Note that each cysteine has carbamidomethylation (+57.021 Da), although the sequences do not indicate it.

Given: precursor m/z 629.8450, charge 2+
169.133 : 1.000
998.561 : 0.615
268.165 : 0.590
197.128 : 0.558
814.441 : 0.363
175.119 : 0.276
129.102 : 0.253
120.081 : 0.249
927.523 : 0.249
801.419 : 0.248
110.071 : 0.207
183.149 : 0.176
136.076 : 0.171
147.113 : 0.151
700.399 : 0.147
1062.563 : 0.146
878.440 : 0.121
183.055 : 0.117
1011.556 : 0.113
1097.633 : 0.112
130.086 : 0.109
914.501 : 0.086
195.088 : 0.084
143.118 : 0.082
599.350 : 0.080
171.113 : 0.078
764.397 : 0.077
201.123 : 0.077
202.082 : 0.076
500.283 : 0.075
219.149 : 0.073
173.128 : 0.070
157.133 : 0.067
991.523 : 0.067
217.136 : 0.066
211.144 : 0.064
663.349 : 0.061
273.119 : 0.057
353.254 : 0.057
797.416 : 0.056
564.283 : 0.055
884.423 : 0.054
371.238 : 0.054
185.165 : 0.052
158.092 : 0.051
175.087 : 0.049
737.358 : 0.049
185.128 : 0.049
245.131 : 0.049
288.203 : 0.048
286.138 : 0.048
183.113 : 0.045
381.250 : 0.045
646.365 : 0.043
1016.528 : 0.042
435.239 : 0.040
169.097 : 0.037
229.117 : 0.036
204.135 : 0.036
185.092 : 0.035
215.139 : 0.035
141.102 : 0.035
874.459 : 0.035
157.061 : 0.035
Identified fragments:
175.119	y1
435.239	y3
564.283	y4
663.349	y5
764.397	y6
878.440	y7
991.523	y8
1062.563	y9
197.128	b2
268.165	b3
381.250	b4
158.092	y1-17
371.238	y3-64
500.283	y4-64
599.350	y5-64
700.399	y6-64
814.441	y7-64
927.523	y8-64
998.561	y9-64
1097.633	y10-64
169.133	a2
353.254	a4
Top candidate: PVALNTVELM[Oxidation]R
Confidence: 99%
Runners-up: n/a
Chemical formula: C54H95N15O17S | Error: +0.3 ppm | Backbone bonds with an ion: 8 of 10 | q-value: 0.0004 | Neutral mass: 1257.675 Da | Stretches of unproven order: P1-V2, L9-M10

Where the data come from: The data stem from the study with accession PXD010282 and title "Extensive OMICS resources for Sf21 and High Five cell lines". Species in the dataset: Spodoptera frugiperda and Trichoplusia ni. Cleaved with trypsin. Processing: isotope clusters collapsed and converted to charge 1; other peaks left as measured.